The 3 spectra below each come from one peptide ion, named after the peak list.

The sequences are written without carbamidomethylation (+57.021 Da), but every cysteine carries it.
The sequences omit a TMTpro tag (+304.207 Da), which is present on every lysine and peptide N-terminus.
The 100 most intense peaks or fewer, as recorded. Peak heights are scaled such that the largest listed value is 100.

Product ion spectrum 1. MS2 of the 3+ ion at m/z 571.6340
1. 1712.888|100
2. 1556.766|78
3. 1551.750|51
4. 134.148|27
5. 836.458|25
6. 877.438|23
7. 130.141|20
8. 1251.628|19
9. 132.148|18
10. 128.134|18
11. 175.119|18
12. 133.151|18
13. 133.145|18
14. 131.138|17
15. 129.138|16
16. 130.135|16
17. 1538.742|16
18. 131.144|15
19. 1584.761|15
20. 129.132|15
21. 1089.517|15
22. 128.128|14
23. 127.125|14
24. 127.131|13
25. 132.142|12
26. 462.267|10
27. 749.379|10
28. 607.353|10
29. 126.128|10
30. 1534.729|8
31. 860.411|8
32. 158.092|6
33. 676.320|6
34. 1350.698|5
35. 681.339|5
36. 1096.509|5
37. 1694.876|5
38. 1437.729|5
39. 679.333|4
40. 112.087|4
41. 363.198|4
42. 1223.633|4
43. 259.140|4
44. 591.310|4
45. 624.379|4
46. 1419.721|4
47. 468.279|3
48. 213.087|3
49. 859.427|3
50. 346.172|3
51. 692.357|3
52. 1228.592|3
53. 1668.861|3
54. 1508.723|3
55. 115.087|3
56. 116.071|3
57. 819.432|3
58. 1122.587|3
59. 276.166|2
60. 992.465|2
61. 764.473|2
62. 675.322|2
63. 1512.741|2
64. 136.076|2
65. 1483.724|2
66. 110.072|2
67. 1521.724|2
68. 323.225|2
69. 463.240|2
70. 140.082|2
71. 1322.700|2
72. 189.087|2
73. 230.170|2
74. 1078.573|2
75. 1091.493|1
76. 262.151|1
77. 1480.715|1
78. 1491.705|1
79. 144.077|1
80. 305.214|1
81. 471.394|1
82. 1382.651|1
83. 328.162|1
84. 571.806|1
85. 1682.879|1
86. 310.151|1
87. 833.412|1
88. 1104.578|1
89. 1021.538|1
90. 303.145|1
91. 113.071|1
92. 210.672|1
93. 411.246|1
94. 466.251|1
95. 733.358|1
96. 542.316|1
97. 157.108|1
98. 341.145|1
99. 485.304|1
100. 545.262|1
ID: YRPDQGTEVSTR - 0.99
Chemical formula: C66[13C]7H118N20[15N]2O25
Calculated monoisotopic mass: 1711.8814 Da
Precursor mass error: -0.7 ppm
Intensity explained: 69%
Bonds covered: 11 of 11
Precursor neutral mass: 1711.880 Da
Fragment assignments:
175.12  y1
276.17  y2
363.20  y3
462.27  y4
591.31  y5
692.36  y6
749.38  y7
877.44  y8
992.47  y9
1089.52  y10
545.26  y10²⁺
468.28  b1
624.38  b2
836.46  b4
1021.54  b6
1122.59  b7
1251.63  b8
1350.70  b9
1437.73  b10
157.11  y1-H2O
158.09  y1-NH3
259.14  y2-NH3
346.17  y3-NH3
859.43  y8-H2O
860.41  y8-NH3
1228.59  y11-NH3
607.35  b2-NH3
819.43  b4-NH3
1104.58  b7-H2O
1419.72  b10-H2O
1223.63  a8
1322.70  a9
1712.89  p
341.15  int(PDQ)
112.09  R-NH3 immonium
136.08  Y immonium
305.21  tag ion
126.13  tag reporter
127.13  tag reporter
127.13  tag reporter
128.13  tag reporter
128.13  tag reporter
129.13  tag reporter
129.14  tag reporter
130.14  tag reporter
130.14  tag reporter
131.14  tag reporter
131.14  tag reporter
132.14  tag reporter
132.15  tag reporter
133.15  tag reporter
133.15  tag reporter
134.15  tag reporter

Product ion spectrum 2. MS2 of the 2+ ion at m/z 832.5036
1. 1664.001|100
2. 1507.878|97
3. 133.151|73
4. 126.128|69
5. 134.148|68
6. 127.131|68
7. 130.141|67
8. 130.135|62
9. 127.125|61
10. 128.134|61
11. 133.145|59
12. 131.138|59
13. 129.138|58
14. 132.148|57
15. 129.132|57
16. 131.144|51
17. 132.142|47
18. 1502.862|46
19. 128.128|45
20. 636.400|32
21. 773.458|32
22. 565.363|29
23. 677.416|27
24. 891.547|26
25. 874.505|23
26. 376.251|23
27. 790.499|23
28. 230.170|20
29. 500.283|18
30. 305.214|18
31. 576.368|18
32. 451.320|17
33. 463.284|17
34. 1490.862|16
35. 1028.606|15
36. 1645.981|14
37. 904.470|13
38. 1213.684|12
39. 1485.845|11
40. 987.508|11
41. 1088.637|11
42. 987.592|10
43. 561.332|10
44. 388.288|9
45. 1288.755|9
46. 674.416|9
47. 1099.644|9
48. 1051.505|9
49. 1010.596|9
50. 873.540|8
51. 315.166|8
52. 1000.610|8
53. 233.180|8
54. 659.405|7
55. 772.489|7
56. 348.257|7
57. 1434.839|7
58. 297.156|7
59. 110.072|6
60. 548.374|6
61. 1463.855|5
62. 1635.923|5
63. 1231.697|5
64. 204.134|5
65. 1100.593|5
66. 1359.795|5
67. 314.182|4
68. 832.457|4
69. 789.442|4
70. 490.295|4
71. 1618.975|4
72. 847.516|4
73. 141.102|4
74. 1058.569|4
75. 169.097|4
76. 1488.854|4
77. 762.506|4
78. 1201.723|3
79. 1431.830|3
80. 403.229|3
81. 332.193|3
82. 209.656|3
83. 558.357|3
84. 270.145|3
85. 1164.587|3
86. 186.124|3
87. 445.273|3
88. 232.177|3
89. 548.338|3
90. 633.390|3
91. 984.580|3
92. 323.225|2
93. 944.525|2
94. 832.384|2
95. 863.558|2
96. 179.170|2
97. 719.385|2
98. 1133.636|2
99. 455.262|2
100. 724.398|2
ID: ASLTLTHANK - 0.99
Chemical formula: C61[13C]14H128N16[15N]4O21
Calculated monoisotopic mass: 1662.9914 Da
Precursor mass error: +0.7 ppm
Intensity explained: 78%
Bonds covered: 9 of 9
Precursor neutral mass: 1662.993 Da
Fragment assignments:
451.32  y1
565.36  y2
636.40  y3
773.46  y4
874.51  y5
987.59  y6
1088.64  y7
1201.72  y8
1288.76  y9
376.25  b1
463.28  b2
576.37  b3
677.42  b4
790.50  b5
891.55  b6
1028.61  b7
1099.64  b8
1213.68  b9
548.34  y2-NH3
445.27  b2-H2O
558.36  b3-H2O
659.41  b4-H2O
772.49  b5-H2O
873.54  b6-H2O
1010.60  b7-H2O
348.26  a1
548.37  a3
762.51  a5
863.56  a6
1000.61  a7
1664.00  p
110.07  H immonium
305.21  tag ion
126.13  tag reporter
127.13  tag reporter
127.13  tag reporter
128.13  tag reporter
128.13  tag reporter
129.13  tag reporter
129.14  tag reporter
130.14  tag reporter
130.14  tag reporter
131.14  tag reporter
131.14  tag reporter
132.14  tag reporter
132.15  tag reporter
133.15  tag reporter
133.15  tag reporter
134.15  tag reporter

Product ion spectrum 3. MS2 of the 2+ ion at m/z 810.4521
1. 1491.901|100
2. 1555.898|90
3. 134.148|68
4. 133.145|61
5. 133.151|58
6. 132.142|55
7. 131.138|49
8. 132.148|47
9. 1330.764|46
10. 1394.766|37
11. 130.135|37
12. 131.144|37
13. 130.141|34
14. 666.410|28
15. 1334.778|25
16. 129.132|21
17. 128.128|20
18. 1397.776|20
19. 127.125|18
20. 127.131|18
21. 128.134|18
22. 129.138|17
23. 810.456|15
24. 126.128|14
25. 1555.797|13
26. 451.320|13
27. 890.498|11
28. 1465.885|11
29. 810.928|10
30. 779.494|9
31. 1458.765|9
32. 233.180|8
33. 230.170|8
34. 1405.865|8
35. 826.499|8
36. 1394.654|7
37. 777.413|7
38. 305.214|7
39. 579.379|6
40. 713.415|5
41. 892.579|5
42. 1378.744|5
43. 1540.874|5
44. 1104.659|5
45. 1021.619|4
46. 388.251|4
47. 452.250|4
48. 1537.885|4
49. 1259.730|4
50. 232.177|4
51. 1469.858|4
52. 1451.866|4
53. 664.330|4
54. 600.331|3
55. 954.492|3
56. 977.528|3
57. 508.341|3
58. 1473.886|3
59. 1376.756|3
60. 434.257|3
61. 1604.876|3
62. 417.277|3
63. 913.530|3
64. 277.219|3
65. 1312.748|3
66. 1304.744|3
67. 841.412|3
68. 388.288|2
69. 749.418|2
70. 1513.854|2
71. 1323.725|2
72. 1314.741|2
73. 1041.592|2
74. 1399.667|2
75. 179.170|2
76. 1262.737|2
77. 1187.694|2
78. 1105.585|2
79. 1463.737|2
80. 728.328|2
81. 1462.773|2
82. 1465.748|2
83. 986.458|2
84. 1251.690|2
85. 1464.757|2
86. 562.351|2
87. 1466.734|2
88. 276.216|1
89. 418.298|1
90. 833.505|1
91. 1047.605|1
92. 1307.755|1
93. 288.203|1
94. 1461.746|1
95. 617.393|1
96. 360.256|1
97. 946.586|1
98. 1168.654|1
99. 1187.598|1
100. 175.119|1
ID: M(+15.99)M(+15.99)ELISQK - 0.90
Chemical formula: C57[13C]14H124N12[15N]4O21S2
Calculated monoisotopic mass: 1618.8919 Da
Precursor mass error: -1.4 ppm
Intensity explained: 57%
Bonds covered: 7 of 7
Precursor neutral mass: 1618.890 Da
Fragment assignments:
451.32  y1
579.38  y2
666.41  y3
779.49  y4
892.58  y5
1021.62  y6
1168.65  y7
452.25  b1
728.33  b3
841.41  b4
954.49  b5
562.35  y2-NH3
1104.66  y7-CH4SO
664.33  b3-CH4SO
777.41  b4-CH4SO
890.50  b5-CH4SO
977.53  b6-CH4SO
1105.59  b7-CH4SO
810.46  p²⁺
305.21  tag ion
126.13  tag reporter
127.13  tag reporter
127.13  tag reporter
128.13  tag reporter
128.13  tag reporter
129.13  tag reporter
129.14  tag reporter
130.14  tag reporter
130.14  tag reporter
131.14  tag reporter
131.14  tag reporter
132.14  tag reporter
132.15  tag reporter
133.15  tag reporter
133.15  tag reporter
134.15  tag reporter

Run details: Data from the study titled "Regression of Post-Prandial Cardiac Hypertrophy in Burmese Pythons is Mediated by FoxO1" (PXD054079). Organism of origin: Python bivittatus. Proteolysis was carried out with trypsin. The experiment used Q Exactive HF-X as its mass spectrometer. The software merged each recognised isotope cluster into one peak at charge 1.